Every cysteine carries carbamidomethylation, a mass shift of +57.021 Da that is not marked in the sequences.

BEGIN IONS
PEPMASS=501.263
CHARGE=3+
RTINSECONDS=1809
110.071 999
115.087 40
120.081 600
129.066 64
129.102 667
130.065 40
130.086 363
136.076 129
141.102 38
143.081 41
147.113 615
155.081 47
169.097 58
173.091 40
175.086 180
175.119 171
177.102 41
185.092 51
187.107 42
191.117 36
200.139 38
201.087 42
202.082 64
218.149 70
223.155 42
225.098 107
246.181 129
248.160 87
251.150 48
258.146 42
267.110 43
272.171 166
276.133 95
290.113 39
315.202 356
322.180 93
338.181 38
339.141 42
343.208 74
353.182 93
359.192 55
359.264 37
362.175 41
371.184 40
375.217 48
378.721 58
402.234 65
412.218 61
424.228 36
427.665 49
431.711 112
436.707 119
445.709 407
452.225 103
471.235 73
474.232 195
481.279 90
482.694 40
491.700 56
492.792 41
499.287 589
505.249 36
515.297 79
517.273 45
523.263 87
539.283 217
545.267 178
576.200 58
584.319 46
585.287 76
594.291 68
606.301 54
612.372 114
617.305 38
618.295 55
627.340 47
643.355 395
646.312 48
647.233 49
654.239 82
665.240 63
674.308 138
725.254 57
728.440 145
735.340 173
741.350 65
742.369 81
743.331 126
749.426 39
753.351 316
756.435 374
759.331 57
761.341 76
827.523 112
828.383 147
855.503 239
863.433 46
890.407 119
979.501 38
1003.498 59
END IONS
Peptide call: HSNIATEHIPSPAK, probability 0.99
Modified residues: none | Molecular formula: C65H104N20O21 | Monoisotopic mass: 1500.7685 Da | Explained intensity: 51% | Backbone bonds with an ion: 11 of 13 | Species: Homo sapiens | Residues the ladder does not order: H1-S2, T6-E7
Fragment matches: 110.071 is H immonium, 129.102 is y1-H2O, 130.086 is y1-NH3, 141.102 is internal-PA-CO, 147.113 is y1, 155.081 is internal-AT-H2O, 169.097 is internal-PA, 173.091 is internal-AT, 185.092 is internal-PS, 200.139 is y2-H2O, 202.082 is internal-SN, 218.149 is y2, 223.155 is internal-HI-CO, 225.098 is b2, 251.150 is internal-HI, 267.110 is internal-EH, 315.202 is y3, 339.141 is b3, 353.182 is internal-PSPA, 375.217 is y7^2, 402.234 is y4, 424.228 is a4, 436.707 is b8-H2O^2, 445.709 is b8^2, 452.225 is b4, 481.279 is y5-H2O, 499.287 is y5, 505.249 is b5-H2O, 517.273 is y10-NH3^2, 523.263 is b5, 585.287 is b11-H2O^2, 594.291 is b11^2, 606.301 is b6-H2O, 612.372 is y6, 735.340 is b7-H2O, 749.426 is y7, 753.351 is b7, 890.407 is b8, 1003.498 is b9

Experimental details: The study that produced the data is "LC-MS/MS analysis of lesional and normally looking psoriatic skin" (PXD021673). The sample was obtained from Homo sapiens. Conditions of this sample: material: healthy skin; clinical group: healthy volunteer. Enzyme: trypsin. Fragmentation was carried out by HCD, with Q Exactive as the instrument.